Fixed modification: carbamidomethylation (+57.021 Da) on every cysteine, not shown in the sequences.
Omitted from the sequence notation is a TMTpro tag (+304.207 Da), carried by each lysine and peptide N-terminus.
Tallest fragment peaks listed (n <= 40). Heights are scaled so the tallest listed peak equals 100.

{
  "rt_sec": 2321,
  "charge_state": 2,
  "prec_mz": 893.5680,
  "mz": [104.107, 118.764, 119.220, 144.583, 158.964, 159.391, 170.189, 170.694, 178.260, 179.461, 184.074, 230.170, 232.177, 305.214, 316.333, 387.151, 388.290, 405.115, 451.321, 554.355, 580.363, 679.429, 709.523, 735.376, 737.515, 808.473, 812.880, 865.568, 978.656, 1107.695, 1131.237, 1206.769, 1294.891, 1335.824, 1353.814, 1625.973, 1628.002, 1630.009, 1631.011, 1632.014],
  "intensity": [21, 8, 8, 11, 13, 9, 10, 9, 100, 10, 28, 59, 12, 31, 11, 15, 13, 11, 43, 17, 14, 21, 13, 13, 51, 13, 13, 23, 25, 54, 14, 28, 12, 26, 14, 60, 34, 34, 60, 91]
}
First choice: KQLEVEK 0.99
Modified residues: only the fixed ones
Calculated monoisotopic mass: 1785.1182 Da
Cleavages seen: 6 of 6
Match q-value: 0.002
From protein: Myosin-6 (Myh6, Q02566)
Taxon: Mus musculus
Residues whose order the peaks leave open: none
Ion assignments: tag ion 305.214, y1 451.321, b4++ 554.355, y2 580.363, y3 679.429, a1 709.523, b1 737.515, y4 808.473, b2 865.568, b3 978.656, b4 1107.695, b5 1206.769, b6 1335.824

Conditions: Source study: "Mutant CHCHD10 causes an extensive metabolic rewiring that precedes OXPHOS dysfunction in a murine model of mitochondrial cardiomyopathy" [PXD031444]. Sample from Mus musculus. enzyme=trypsin. Instrument = Orbitrap Fusion Lumos; fragmentation = HCD.